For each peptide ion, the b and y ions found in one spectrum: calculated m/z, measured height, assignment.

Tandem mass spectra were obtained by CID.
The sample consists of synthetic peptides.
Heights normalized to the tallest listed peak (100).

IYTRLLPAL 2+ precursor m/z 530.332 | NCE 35
203.14 1 y2
277.15 3 b2
300.19 74 y3
413.28 4 y4
429.27 8 b7^2
464.78 20 b8^2
647.39 5 b5
760.47 100 b6
783.51 9 y7
928.56 5 b8

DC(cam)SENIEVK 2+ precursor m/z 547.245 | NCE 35
246.18 10 y2
276.06 29 b2
363.10 4 b3
375.22 17 y3
488.31 5 y4
489.73 8 y8^2
492.14 3 b4
602.35 12 y5
606.18 2 b5
719.27 11 b6
731.39 16 y6
818.43 100 y7
848.31 8 b7
947.38 12 b8

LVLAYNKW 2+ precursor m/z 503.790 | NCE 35
205.10 9 y1
213.16 32 b2
326.24 14 b3
333.19 2 y2
397.28 32 b4
401.74 2 b7^2
447.24 9 y3
560.34 6 b5
610.30 39 y4
674.39 2 b6
681.34 38 y5
794.42 100 y6
802.48 24 b7
893.49 2 y7

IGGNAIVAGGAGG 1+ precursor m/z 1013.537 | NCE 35
342.18 1 b4
389.18 2 y6
413.21 6 b5
488.25 20 y7
526.30 7 b6
601.33 6 y8
625.37 21 b7
672.37 3 y9
696.40 22 b8
753.43 14 b9
810.45 20 b10
843.43 7 y11
881.48 100 b11
900.45 2 y12
938.51 38 b12

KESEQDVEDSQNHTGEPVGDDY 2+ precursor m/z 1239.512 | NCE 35
469.16 2 y4
474.22 3 b4
568.22 3 y5
602.28 4 b5
665.28 73 y6
666.28 12 y12^2
717.30 28 b6
794.32 5 y7
814.35 3 b14^2
816.37 16 b7
842.86 1 b15^2
851.34 7 y8
881.36 2 y16^2
907.38 14 b16^2
945.42 19 b8
952.39 10 y9
955.90 3 b17^2
1005.44 48 b18^2
1033.95 8 b19^2
1060.44 85 b9
1089.45 17 y10
1091.46 52 b20^2
1110.94 3 y20^2
1147.47 5 b10
1148.98 100 b21^2
1175.46 91 y21^2
1203.49 17 y11

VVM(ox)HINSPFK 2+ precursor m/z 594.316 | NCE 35
199.14 5 b2
294.18 4 y2
346.18 9 b3
353.20 2 y6^2
391.23 22 y3
399.20 2 b7^2
421.73 6 y7^2
447.73 4 b8^2
478.27 18 y4
483.24 14 b4
495.25 100 y8^2
521.26 6 b9^2
544.78 34 y9^2
705.39 31 y6
710.37 9 b6
797.40 11 b7
842.45 51 y7
894.45 1 b8
989.49 21 y8
1041.52 12 b9

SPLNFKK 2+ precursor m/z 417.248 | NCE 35
147.11 16 y1
185.09 18 b2
275.21 4 y2
298.18 12 b3
325.21 25 y5^2
344.19 2 b6^2
373.73 100 y6^2
412.22 1 b4
422.28 5 y3
536.32 43 y4
559.29 14 b5
649.40 51 y5
687.38 25 b6
746.46 4 y6